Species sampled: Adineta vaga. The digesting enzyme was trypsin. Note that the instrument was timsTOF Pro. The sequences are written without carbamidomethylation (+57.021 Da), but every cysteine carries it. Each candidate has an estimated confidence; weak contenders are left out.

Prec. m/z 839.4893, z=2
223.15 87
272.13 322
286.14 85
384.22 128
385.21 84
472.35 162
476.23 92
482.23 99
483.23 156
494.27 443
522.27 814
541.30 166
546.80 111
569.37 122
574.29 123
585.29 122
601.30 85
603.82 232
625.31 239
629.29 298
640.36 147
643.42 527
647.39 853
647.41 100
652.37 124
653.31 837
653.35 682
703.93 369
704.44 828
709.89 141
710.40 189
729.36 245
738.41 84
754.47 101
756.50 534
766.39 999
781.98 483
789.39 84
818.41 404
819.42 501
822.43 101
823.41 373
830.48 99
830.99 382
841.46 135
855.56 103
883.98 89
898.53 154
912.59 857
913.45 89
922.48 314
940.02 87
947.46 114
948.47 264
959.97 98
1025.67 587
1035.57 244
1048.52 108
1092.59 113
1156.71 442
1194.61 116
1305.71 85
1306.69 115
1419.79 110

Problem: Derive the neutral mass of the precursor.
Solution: The expression (m/z − 1.00728) × 2 evaluates to 1676.964 Da.

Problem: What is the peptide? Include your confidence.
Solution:
1. DGVLHMLGVIGNVLIK [99%]

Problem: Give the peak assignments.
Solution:
272.13 → b(3)
385.21 → b(4)
472.35 → y(4)
494.27 → a(5)
522.27 → b(5)
546.80 → b(11)++
569.37 → y(5)-NH3
603.82 → b(12)++
625.31 → a(6)
643.42 → y(6)
647.39 → y(12)++
653.31 → b(6)
653.35 → b(13)++
703.93 → y(13)++
709.89 → b(14)++
710.40 → b(14)++ M+1
756.50 → y(7)
766.39 → b(7)
781.98 → y(15)++
823.41 → b(8)
830.48 → parent-H2O++
830.99 → parent-NH3++
855.56 → y(8)
912.59 → y(9)
922.48 → b(9)
1025.67 → y(10)
1035.57 → b(10)
1092.59 → b(11)
1156.71 → y(11)
1305.71 → b(13)

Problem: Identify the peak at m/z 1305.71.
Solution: Peak m/z 1305.71 -> b(13): the first 13 residues (DGVLHMLGVIGNV), charge 1+.